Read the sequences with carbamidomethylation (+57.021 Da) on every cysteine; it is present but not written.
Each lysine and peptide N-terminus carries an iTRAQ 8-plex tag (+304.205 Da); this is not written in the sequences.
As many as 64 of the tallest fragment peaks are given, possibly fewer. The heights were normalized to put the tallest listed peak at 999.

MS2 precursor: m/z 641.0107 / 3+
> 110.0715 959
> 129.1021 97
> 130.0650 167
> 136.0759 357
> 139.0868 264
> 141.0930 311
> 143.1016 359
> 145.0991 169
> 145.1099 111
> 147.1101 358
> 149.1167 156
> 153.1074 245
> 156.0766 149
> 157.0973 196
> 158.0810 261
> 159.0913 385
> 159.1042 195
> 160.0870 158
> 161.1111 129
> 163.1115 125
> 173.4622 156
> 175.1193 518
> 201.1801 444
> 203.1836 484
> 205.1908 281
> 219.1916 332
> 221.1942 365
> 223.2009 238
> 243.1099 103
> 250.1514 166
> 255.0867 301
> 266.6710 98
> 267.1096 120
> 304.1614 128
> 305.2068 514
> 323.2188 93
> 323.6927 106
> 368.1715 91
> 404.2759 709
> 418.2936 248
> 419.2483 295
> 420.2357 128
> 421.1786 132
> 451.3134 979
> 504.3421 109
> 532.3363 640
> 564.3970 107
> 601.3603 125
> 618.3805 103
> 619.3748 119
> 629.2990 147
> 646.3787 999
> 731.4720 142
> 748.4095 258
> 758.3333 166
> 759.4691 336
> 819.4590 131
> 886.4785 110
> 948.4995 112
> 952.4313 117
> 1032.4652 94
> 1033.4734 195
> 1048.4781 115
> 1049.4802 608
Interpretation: unassigned
Measured neutral mass: 1920.010 Da

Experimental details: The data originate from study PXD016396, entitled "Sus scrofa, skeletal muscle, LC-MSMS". Derived from Sus scrofa domesticus. Experimental condition: run type: fraction series; strain: Duroc x Landrace x Large White crossbred; material: longissimus dorsi skeletal muscle; multiplexed diets: control (1.31% lysine), lysine deficiency (0.83% lysine), lysine rescue, pooled reference; fraction: 8. Digestion protease: trypsin. The measurements used Orbitrap Fusion as the mass spectrometer and HCD for fragmentation.